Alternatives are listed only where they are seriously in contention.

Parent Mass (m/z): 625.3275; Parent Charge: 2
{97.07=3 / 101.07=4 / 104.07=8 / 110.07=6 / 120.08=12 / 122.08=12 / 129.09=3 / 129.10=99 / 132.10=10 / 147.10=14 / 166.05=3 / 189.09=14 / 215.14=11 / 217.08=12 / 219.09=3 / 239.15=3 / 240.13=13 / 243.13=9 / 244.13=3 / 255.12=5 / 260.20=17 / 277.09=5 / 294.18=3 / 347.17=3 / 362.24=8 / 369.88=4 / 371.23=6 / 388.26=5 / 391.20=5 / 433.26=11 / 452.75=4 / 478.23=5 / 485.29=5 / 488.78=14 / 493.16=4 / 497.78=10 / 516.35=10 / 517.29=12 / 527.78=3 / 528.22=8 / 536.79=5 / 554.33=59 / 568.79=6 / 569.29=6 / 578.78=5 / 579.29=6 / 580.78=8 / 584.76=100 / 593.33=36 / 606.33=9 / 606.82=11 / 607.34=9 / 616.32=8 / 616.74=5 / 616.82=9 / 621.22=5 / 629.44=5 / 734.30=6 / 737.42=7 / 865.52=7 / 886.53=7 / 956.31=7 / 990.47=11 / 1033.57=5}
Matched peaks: 132.10 = y1, 260.20 = y2, 388.26 = y3, 516.35 = y4, 629.44 = y5, 886.53 = y7, 1033.57 = y8, 517.29 = y8²⁺, 217.08 = b2, 493.16 = b4, 621.22 = b5, 734.30 = b6, 990.47 = b8, 371.23 = y3-NH3, 485.29 = y8-CH4SO²⁺, 189.09 = a2, 593.33 = precursor-CH4SO²⁺, 616.32 = precursor-H2O²⁺, 616.82 = precursor-NH3²⁺, 101.07 = imm Q
Suggested sequence: SEM[Oxidation]EQLKQKL [high]
Mods: oxidation on M3 | Elemental formula: C52H92N14O19S | Theoretical neutral mass: 1248.6384 Da | Protein match: SHC SH2 domain-binding protein 1 (SHCBP1, Q8NEM2) | Protein's organism: Homo sapiens | Precursor neutral mass: 1248.640 Da | Stretches of unproven order: S1-E2

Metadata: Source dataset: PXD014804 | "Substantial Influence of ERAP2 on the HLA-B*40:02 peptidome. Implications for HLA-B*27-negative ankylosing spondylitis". The sample was sourced from Homo sapiens. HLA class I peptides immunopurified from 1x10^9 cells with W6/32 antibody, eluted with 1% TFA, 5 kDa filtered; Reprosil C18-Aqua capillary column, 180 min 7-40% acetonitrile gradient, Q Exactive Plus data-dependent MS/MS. Conditions of this sample: strain: HMy2.C1R transfected with HLA-B*40:02; material: B lymphoblastoid cells; extract: HLA class I-bound peptides (W6/32 immunoaffinity, acid elution). Keep in mind that nobody digested this sample with a protease before measuring it. Fragmentation technique: HCD.